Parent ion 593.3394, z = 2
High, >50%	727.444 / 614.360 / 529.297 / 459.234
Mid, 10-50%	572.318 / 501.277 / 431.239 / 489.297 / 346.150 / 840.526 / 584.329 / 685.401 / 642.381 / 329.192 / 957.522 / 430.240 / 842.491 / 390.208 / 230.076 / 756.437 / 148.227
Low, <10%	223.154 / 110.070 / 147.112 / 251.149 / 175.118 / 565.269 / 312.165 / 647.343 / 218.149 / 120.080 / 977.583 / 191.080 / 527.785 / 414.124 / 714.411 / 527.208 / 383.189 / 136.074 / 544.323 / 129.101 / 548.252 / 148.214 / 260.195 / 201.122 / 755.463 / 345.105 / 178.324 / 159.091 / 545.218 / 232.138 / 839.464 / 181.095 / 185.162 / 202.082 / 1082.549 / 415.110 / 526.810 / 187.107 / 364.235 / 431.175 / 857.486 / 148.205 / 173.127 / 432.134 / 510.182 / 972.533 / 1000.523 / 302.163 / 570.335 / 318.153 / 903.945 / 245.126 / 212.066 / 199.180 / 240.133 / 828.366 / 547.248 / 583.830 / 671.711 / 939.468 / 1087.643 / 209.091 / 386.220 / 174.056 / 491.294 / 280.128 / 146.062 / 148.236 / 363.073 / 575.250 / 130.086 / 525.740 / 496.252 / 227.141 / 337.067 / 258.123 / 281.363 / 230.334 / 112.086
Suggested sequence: [Gln->pyro-Glu]-QPHIIIATPGR (99%)
Modifications: cyclisation to pyroglutamate on the N-terminus
Formula: C54H88N16O14
Precursor mass error: -2.0 ppm
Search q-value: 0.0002
Annotation: y1 +R at 175.12 | y2 +G at 232.14 | y3 +P at 329.19 | y4 +T at 430.24 | y5 +A at 501.28 | y6 +I at 614.36 | y7 +I at 727.44 | y8 +I at 840.53 | y9 +H at 977.58 | y9++ at 489.30 | b2 +[Gln->pyro-Glu]-QP at 209.09 | b3 +H at 346.15 | b4 +I at 459.23 | b5 +I at 572.32 | b6 +I at 685.40 | b7 +A at 756.44 | b8 +T at 857.49 | y3-NH3 at 312.17 | b2-H2O at 191.08 | a2 at 181.10 | a3 at 318.15 | a4 at 431.24 | a5 at 544.32 | precursor-H2O++ at 584.33 | int HI-CO at 223.15 | int HI at 251.15 | int HII at 364.24 | immonium H at 110.07 | immonium R-NH3 at 112.09
Another precursor seems to contribute: NDDSLIPGDLK, charge 2, m/z 593.80; its peaks: y1 at 147.11 | b2 at 230.08 | y2 at 260.20 | b3 at 345.11 | b4 at 432.13 | y5 at 529.30 | b5 at 545.22 | y6 at 642.38 | y7 at 755.46 | y8 at 842.49 | y9 at 957.52

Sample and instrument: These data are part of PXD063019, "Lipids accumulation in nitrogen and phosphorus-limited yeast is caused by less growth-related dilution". The study covers Yarrowia lipolytica and Rhodotorula toruloides. Sample details: strain: IFO0880; material: cells; method: label-free data-dependent acquisition, Orbitrap Fusion Lumos. The protease here was trypsin. Precursor fragmentation: HCD.